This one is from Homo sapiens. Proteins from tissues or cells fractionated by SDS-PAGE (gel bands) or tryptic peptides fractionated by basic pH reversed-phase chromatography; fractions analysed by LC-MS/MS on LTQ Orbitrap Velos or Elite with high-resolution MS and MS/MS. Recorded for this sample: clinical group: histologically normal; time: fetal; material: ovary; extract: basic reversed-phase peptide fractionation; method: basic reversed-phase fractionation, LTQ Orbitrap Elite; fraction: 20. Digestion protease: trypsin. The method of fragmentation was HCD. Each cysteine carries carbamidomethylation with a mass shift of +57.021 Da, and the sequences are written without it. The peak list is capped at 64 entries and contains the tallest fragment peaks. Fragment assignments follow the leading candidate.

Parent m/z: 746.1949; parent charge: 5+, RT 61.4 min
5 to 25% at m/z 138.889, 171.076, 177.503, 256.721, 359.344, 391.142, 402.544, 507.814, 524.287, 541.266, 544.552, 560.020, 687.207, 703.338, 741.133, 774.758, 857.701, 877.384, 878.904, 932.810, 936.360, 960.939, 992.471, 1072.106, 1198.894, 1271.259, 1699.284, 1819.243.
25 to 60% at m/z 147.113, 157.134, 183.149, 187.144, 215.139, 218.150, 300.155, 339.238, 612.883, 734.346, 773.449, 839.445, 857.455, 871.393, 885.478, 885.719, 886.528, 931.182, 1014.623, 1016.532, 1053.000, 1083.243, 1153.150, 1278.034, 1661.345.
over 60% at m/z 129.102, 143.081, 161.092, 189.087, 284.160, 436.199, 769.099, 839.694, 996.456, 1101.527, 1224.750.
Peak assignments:
mz,ion
129.102,y1-H2O
147.113,y1
161.092,a2
171.076,b2-H2O
189.087,b2
218.150,y2
284.160,b3-H2O
300.155,internal LAD
339.238,internal PLK
507.814,y9²⁺
612.883,y11²⁺
703.338,b13-NH3²⁺
769.099,y21³⁺
773.449,y7
886.528,y8
1014.623,y9
1153.150,y21²⁺
1224.750,y11
Interpretation: STLADYSAQKDLEPESDRSAQPLPLKIEELALAK (confidence 0.60); else something else (confidence 0.40)
Precursor neutral mass: 3725.938 Da